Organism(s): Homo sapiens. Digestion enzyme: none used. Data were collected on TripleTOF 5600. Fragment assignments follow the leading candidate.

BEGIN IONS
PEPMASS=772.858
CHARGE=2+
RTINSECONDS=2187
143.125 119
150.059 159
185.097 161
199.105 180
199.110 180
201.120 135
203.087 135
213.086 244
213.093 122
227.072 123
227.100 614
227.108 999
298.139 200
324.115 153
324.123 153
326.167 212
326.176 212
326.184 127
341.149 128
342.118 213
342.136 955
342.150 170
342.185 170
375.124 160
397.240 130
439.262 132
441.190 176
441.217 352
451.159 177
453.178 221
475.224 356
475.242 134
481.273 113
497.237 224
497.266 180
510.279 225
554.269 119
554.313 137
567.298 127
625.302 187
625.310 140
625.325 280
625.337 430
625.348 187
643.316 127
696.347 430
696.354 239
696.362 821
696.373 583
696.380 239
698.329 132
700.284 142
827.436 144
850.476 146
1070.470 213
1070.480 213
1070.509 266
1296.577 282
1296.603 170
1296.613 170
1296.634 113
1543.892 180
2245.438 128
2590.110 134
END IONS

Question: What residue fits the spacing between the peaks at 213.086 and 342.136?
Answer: They sit 129.050 apart, and that matches glutamate (E) (residue mass 129.043).

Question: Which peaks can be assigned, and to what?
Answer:
| m/z | ion |
|---|---|
| 150.059 | y1 |
| 185.097 | a2 |
| 213.086 | b2 |
| 324.123 | b3-H2O |
| 326.167 | internal PEV |
| 341.149 | internal QDP |
| 342.136 | b3 |
| 441.190 | b4 |
| 475.224 | y4 |
| 554.269 | b5 |
| 625.325 | b6 |
| 696.354 | b7 |
| 700.284 | y6-H2O |
| 1070.480 | b10 |
| 1296.577 | b12 |

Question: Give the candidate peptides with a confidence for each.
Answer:
1. DPEVLAAMQDPEVM	almost certain

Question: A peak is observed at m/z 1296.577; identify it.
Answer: Peak at m/z 1296.577, assigned b12: the first 12 residues (DPEVLAAMQDPE), charge 1+.

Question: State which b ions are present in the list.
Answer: b2, b3, b4, b5, b6, b7, b10 and b12.

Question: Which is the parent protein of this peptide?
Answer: Hsc70-interacting protein (ST13, P50502), residues 319 to 332.

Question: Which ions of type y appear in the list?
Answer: y1 and y4.